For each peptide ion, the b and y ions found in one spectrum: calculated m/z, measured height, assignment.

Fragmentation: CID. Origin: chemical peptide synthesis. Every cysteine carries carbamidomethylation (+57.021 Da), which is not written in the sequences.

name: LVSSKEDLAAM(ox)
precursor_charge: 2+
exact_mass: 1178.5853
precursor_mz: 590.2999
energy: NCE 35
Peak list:
(213.160; 20) "b2"
(237.090; 30) "y2"
(258.163; 1) "b5^2+"
(300.192; 4) "b3"
(308.127; 23) "y3"
(322.684; 1) "b6^2+"
(380.198; 1) "b7^2+"
(387.224; 1) "b4"
(397.192; 1) "y7^2+"
(421.212; 8) "y4"
(436.740; 1) "b8^2+"
(472.258; 2) "b9^2+"
(515.319; 6) "b5"
(536.238; 5) "y5"
(644.361; 7) "b6"
(665.281; 6) "y6"
(759.388; 9) "b7"
(793.376; 6) "y7"
(872.472; 41) "b8"
(880.408; 10) "y8"
(943.509; 56) "b9"
(967.440; 100) "y9"
(1014.547; 66) "b10"
(1066.509; 2) "y10"

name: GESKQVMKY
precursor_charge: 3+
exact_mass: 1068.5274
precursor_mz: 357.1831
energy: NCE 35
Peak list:
(182.081; 1) "y1"
(187.071; 18) "b2"
(201.603; 1) "b4^2+"
(221.112; 1) "y3^2+"
(265.632; 3) "b5^2+"
(270.646; 3) "y4^2+"
(274.103; 1) "b3"
(310.176; 2) "y2"
(315.166; 4) "b6^2+"
(334.675; 2) "y5^2+"
(380.687; 1) "b7^2+"
(398.723; 2) "y6^2+"
(402.198; 2) "b4"
(441.217; 14) "y3"
(442.239; 100) "y7^2+"
(444.734; 1) "b8^2+"
(506.760; 1) "y8^2+"
(530.257; 2) "b5"
(540.285; 6) "y4"
(629.325; 1) "b6"
(668.344; 1) "y5"
(760.366; 1) "b7"

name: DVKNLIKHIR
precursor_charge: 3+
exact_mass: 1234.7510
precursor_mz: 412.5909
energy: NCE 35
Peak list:
(172.102; 1) "b3^2+"
(175.119; 10) "y1"
(213.135; 26) "y3^2+"
(215.103; 7) "b2"
(229.124; 1) "b4^2+"
(277.182; 7) "y4^2+"
(285.666; 1) "b5^2+"
(288.203; 12) "y2"
(333.724; 5) "y5^2+"
(342.208; 3) "b6^2+"
(343.198; 2) "b3"
(390.266; 11) "y6^2+"
(425.262; 41) "y3"
(447.288; 42) "y7^2+"
(457.241; 5) "b4"
(511.335; 100) "y8^2+"
(531.327; 6) "b9^2+"
(553.357; 36) "y4"
(560.869; 5) "y9^2+"
(570.325; 15) "b5"
(666.441; 6) "y5"
(683.409; 9) "b6"
(779.525; 1) "y6"
(811.504; 3) "b7"
(893.568; 1) "y7"

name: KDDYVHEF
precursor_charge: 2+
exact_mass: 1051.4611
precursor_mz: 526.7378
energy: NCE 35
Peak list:
(166.086; 3) "y1"
(244.129; 4) "b2"
(266.132; 1) "y4^2+"
(295.129; 4) "y2"
(311.148; 1) "b5^2+"
(347.663; 1) "y5^2+"
(359.156; 7) "b3"
(379.677; 36) "b6^2+"
(405.177; 1) "y6^2+"
(432.188; 21) "y3"
(444.198; 100) "b7^2+"
(531.256; 1) "y4"
(621.288; 17) "b5"
(694.320; 10) "y5"
(758.347; 41) "b6"
(809.346; 10) "y6"
(887.389; 3) "b7"
(924.373; 30) "y7"